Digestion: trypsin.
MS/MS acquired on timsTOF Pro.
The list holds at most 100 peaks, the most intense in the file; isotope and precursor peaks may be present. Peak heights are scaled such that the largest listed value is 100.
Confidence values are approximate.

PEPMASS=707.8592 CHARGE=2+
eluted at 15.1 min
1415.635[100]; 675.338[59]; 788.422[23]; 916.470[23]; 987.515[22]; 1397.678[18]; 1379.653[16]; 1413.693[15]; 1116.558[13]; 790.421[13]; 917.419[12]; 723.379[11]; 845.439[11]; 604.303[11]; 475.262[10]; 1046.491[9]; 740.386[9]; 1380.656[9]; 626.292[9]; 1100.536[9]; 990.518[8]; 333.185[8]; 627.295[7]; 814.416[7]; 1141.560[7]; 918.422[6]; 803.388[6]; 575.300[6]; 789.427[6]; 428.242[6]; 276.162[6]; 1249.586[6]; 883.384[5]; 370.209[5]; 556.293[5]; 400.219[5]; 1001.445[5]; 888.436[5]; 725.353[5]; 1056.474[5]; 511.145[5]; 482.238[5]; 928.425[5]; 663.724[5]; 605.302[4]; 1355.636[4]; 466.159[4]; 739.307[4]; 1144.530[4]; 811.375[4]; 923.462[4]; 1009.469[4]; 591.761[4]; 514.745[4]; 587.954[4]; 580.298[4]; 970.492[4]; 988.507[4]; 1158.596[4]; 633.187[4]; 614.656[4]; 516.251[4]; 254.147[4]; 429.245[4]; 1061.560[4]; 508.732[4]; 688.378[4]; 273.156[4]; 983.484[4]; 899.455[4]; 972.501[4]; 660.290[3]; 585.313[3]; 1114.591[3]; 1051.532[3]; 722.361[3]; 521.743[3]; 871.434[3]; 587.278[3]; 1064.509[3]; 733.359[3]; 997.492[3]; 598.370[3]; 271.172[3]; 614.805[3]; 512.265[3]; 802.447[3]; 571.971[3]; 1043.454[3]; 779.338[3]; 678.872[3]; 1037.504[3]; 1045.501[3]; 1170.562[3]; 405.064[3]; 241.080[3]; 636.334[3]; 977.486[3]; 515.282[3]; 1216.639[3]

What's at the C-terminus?
Arginine [R].

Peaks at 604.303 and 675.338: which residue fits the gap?
A gap of 71.035 fits alanine (A), residue mass 71.037.

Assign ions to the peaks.
y2 = 276.162, y4 = 475.262, y5 = 604.303, y6 = 675.338, y7 = 788.422, y8 = 916.470, y9 = 987.515, y10 = 1116.558, b7 = 740.386, y5-NH3 = 587.278, y8-NH3 = 899.455, y9-NH3 = 970.492, a3 = 271.172, y5 isotope = 605.302, y7 isotope = 789.427

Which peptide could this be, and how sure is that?
- ANLEAQLAEAQTR - 0.99

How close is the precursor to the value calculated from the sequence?
The error is -12.3 ppm, given a calculated m/z of 707.8679.